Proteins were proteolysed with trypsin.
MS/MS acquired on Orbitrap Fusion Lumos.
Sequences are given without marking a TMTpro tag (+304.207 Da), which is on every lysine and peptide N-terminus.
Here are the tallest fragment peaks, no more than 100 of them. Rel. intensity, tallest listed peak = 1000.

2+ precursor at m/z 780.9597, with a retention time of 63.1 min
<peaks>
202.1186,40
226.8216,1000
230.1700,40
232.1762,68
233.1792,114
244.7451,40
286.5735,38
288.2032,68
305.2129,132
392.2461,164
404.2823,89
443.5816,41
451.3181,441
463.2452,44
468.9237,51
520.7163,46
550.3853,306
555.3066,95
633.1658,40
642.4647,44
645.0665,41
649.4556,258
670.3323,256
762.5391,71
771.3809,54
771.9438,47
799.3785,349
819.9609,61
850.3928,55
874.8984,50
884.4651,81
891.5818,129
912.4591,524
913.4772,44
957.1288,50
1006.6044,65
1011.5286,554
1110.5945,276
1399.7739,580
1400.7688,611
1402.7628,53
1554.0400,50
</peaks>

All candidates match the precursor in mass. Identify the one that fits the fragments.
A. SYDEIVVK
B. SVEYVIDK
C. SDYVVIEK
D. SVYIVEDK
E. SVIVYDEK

The answer is A.

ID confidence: near certain, 99%
Identified fragments:
305.2129: tag ion
392.2461: b1
451.3181: y1
550.3853: y2
555.3066: b2
649.4556: y3
670.3323: b3
762.5391: y4
771.3809: a4
771.9438: parent-H2O²⁺
799.3785: b4
884.4651: a5
891.5818: y5
912.4591: b5
1006.6044: y6
1011.5286: b6
1110.5945: b7